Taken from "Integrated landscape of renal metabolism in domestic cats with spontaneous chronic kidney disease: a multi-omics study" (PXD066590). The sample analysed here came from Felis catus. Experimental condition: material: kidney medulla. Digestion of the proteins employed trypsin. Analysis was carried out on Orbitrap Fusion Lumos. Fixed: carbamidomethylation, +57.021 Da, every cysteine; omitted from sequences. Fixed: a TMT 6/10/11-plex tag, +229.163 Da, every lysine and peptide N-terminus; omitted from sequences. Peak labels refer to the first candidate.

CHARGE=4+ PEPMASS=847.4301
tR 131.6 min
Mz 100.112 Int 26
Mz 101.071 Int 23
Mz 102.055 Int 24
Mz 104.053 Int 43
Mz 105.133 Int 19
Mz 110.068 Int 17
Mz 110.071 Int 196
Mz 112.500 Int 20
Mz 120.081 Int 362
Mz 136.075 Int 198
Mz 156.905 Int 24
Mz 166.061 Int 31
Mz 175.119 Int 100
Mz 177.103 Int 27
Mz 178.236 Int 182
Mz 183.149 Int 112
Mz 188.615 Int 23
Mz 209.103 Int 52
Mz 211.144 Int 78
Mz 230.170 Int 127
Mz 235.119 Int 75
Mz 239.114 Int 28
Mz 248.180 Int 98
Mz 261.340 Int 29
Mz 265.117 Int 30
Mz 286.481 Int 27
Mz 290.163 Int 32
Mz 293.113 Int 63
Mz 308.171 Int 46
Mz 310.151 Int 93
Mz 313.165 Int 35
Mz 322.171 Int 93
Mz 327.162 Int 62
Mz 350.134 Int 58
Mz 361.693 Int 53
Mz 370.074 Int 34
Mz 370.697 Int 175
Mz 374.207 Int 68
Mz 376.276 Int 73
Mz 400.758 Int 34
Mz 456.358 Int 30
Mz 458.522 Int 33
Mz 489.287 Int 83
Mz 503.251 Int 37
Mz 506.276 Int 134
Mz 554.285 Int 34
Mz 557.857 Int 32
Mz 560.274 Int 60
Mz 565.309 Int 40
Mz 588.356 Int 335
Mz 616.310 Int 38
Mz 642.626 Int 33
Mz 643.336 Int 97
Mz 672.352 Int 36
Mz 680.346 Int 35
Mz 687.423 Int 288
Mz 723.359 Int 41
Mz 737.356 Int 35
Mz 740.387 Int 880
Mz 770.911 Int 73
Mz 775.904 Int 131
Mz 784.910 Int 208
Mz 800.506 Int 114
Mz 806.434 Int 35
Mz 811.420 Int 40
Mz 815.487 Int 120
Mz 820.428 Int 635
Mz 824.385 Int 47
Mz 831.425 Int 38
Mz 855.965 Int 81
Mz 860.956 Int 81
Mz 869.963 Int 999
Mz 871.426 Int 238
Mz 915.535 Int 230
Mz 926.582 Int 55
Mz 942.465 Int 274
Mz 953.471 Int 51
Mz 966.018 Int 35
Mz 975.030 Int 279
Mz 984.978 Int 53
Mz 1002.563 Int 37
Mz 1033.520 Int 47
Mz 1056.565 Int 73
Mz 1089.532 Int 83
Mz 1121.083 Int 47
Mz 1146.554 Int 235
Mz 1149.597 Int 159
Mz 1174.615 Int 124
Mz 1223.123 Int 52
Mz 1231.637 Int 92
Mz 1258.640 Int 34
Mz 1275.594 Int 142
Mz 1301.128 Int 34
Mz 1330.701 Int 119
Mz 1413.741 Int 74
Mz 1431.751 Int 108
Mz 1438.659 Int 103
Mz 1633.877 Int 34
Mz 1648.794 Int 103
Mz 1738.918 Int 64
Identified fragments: 102.055: Imm-E | 104.053: Imm-M | 110.071: Imm-H | 120.081: Imm-F | 136.075: Imm-Y | 175.119: y1 | 183.149: internal PI-CO | 209.103: internal HA | 211.144: internal PI | 230.170: cleaved tag | 235.119: internal PH | 239.114: internal TH | 265.117: internal YE-CO | 293.113: internal YE | 308.171: internal HAV | 310.151: internal THA | 313.165: y5-H2O^2 | 322.171: y5^2 | 350.134: internal YEG | 361.693: y6-H2O^2 | 370.697: y6^2 | 374.207: internal PIY | 489.287: b3 | 503.251: internal PIYE | 506.276: y4 | 560.274: internal PIYEG | 588.356: b4 | 643.336: y5 | 687.423: b5 | 723.359: y6-NH3 | 740.387: y6 | 775.904: b14-H2O^2 | 784.910: b14^2 | 800.506: b6 | 811.420: b15-H2O^2 | 820.428: b15^2 | 860.956: b16-H2O^2 | 869.963: b16^2 | 871.426: y7 | 915.535: b7 | 942.465: y8 | 966.018: b18-H2O^2 | 975.030: b18^2 | 1002.563: b8 | 1056.565: b19^2 | 1089.532: y9 | 1121.083: b20^2 | 1146.554: y10 | 1149.597: b21^2 | 1174.615: b10 | 1223.123: b22^2 | 1231.637: b11 | 1258.640: b23^2 | 1275.594: y11 | 1330.701: b12 | 1413.741: b13-H2O | 1431.751: b13 | 1438.659: y12 | 1648.794: y14 | 1738.918: b16
Peptide call: TTGVVLDSGDGVTHAVPIYEGFAMPHSIMR, probability 99%
PTMs: only the fixed ones | Chemical formula: C147[13C]4H237N38[15N]O45S2 | Calculated monoisotopic mass: 3385.7002 Da | Error: -2.6 ppm | Share of listed intensity explained: 83% | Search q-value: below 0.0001 | Stretches of unproven order: T1-G3, G9-D10, P17-I18, S27-M29